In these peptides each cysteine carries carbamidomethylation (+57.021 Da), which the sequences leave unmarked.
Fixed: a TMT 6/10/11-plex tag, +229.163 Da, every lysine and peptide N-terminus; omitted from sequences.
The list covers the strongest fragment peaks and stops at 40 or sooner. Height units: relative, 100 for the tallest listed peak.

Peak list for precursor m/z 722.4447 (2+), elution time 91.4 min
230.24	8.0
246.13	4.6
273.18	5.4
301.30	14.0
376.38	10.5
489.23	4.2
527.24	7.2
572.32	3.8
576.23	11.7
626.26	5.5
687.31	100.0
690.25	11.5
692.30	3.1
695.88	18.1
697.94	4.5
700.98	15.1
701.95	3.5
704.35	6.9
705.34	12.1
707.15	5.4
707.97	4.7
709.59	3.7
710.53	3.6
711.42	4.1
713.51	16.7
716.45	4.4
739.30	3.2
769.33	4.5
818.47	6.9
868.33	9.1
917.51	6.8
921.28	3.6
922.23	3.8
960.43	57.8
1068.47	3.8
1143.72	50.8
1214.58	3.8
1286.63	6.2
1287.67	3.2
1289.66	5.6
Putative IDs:
#1 APEVIESLK - high
Share of listed intensity explained: 60%; Backbone bonds with an ion: 7 of 8; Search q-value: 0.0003; Order not fixed by the main ion series: P2-E3
Assigned peaks:
  687.31 y4-H2O
  1143.72 y8
  713.51 precursor-H2O^2
  301.30 b1
  705.34 y4
  576.23 y3
  376.38 y1
  868.33 b6
  527.24 b3
  818.47 y5
  917.51 y6
  626.26 b4
  273.18 a1
  489.23 y2
  711.42 a5
  1068.47 b8
  572.32 y8^2
  739.30 b5

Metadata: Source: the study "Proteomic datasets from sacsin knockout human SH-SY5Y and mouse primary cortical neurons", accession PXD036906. The sample analysed here came from Mus musculus. The protease used was trypsin. Frag. method: CID. MS2 resolution: low (0.5 m/z tolerance).